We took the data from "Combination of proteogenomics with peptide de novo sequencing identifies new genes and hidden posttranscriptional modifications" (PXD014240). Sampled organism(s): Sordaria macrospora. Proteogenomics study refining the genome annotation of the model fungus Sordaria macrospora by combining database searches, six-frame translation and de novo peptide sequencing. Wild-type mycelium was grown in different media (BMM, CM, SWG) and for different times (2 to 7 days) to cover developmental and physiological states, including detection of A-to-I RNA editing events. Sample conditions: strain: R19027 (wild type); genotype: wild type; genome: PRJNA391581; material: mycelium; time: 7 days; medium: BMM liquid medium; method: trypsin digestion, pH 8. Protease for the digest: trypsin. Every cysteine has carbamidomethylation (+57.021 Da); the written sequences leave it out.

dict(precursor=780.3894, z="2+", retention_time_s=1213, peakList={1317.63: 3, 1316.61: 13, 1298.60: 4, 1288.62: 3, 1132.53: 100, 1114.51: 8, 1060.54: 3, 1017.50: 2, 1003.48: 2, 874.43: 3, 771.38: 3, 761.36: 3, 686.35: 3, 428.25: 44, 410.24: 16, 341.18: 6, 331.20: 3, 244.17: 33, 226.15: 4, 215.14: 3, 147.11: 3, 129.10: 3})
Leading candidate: EIEASRPAYDPSPK
Posterior probability: 0.99
Formula: C68H106N18O24
Calculated mass: 1558.7627 Da
Error: +1.0 ppm
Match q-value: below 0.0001
Species: Sordaria macrospora
Observed mass: 1558.764 Da
Order taken from the database: E1-I2, E3-R6, P7-Y9
Ion assignments: 129.10 -> y1-H2O | 147.11 -> y1 | 215.14 -> a2 | 226.15 -> y2-H2O | 244.17 -> y2 | 331.20 -> y3 | 410.24 -> y4-H2O | 428.25 -> y4 | 686.35 -> b6 | 771.38 -> parent-H2O²⁺ | 874.43 -> y8 | 1017.50 -> b9 | 1114.51 -> b10-H2O | 1132.53 -> b10 | 1288.62 -> a12 | 1298.60 -> b12-H2O | 1316.61 -> b12 | 1317.63 -> y12